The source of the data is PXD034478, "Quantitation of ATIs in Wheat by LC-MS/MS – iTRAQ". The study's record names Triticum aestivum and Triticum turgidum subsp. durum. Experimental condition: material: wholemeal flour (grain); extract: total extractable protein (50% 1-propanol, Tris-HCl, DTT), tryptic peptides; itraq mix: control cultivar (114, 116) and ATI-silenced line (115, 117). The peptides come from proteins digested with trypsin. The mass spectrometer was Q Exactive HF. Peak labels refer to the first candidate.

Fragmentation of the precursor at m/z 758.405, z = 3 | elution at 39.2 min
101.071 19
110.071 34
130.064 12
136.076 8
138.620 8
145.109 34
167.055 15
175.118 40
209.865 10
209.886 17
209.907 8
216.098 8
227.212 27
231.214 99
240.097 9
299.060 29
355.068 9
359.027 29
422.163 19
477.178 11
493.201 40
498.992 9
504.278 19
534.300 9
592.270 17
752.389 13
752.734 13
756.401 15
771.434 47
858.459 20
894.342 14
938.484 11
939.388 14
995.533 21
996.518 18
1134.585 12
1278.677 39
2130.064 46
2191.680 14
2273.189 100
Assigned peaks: 175.118 [y(1)+]; 771.434 [y(7)+]; 858.459 [y(8)+]; 995.533 [y(9)+]; 756.401 [y(12)++]; 534.300 [b(3)+]; 1278.677 [b(8)+]; 752.389 [precursor-H2O+++]; 752.734 [precursor-NH3+++]; 2273.189 [precursor+]; 110.071 [H immonium]; 145.109 [cleaved tag]
Putative peptide: (+144.10)-FEIIDK(+144.10)EDHSPVTIADR
How sure: 90%
Modified residues: an iTRAQ 4-plex tag on the N-terminus and an iTRAQ 4-plex tag on K6; Backbone bonds with an ion: 6 of 16; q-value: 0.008; Observed mass: 2272.193 Da; Stretches of unproven order: F1-I3, I4-D5, K6-D8, P11-D16